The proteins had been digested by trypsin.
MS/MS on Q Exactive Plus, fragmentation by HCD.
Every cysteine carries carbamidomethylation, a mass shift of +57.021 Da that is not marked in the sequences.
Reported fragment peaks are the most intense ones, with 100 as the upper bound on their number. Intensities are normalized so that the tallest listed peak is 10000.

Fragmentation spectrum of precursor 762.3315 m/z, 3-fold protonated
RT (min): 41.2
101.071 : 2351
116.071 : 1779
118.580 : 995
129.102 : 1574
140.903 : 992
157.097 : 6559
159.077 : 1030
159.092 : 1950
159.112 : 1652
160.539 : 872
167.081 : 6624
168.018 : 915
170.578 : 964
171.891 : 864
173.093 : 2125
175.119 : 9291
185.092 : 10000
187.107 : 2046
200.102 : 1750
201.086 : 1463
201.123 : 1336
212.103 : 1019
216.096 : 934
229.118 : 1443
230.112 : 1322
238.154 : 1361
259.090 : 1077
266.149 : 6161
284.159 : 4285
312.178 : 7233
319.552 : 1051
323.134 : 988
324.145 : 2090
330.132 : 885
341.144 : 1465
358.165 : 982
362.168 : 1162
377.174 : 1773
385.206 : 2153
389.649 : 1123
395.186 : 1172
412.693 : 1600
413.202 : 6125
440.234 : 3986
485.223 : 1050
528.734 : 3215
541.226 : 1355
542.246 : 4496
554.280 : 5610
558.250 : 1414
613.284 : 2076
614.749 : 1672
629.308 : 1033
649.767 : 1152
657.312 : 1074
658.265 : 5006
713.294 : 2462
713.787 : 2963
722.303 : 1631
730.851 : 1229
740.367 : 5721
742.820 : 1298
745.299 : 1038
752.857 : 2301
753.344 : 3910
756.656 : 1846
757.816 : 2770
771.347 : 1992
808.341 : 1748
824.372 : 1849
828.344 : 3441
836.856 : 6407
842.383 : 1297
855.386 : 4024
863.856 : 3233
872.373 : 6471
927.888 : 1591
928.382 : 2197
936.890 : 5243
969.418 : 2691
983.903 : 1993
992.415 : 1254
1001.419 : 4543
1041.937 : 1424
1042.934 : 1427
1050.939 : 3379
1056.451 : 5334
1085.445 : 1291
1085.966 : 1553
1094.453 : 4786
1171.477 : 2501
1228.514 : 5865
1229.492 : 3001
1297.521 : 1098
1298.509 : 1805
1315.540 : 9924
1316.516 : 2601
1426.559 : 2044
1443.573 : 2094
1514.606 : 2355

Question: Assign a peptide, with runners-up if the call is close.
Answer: PSVEEAGTAQSGDSNDWNQHR
Confidence: 99%

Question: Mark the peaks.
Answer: y1 = 175.119, y2 = 312.178, y3 = 440.234, y4 = 554.280, y5 = 740.367, y6 = 855.386, y7 = 969.418, y7²⁺ = 485.223, y8 = 1056.451, y8²⁺ = 528.734, y9 = 1171.477, y10 = 1228.514, y10²⁺ = 614.749, y11 = 1315.540, y11²⁺ = 658.265, y12 = 1443.573, y12²⁺ = 722.303, y13 = 1514.606, y13²⁺ = 757.816, y14²⁺ = 808.341, y15²⁺ = 836.856, y16²⁺ = 872.373, y17²⁺ = 936.890, y18²⁺ = 1001.419, y19²⁺ = 1050.939, y20²⁺ = 1094.453, b2 = 185.092, b3 = 284.159, b4 = 413.202, b5 = 542.246, b6 = 613.284, b8 = 771.347, b9 = 842.383, y5-NH3²⁺ = 362.168, y11-H2O = 1297.521, y11-NH3 = 1298.509, y11-NH3²⁺ = 649.767, y12-NH3 = 1426.559, y12-H2O²⁺ = 713.294, y12-NH3²⁺ = 713.787, y15-NH3²⁺ = 828.344, y16-NH3²⁺ = 863.856, y17-H2O²⁺ = 927.888, y17-NH3²⁺ = 928.382, y18-H2O²⁺ = 992.415, y19-H2O²⁺ = 1041.937, y20-H2O²⁺ = 1085.445, y20-NH3²⁺ = 1085.966, b2-H2O = 167.081, b3-H2O = 266.149, b4-H2O = 395.186, b8-H2O = 753.344, b9-H2O = 824.372, a2 = 157.097, a4 = 385.206, precursor-NH3³⁺ = 756.656, int. GT = 159.077, int. SV-CO = 159.112, int. TA = 173.093, int. SV = 187.107, int. AQ = 200.102, int. EA = 201.086, int. VE-CO = 201.123, int. AGT-H2O = 212.103, int. QS = 216.096, int. VE = 229.118, int. AGT = 230.112, int. EE = 259.090, imm(Q) = 101.071, imm(W) = 159.092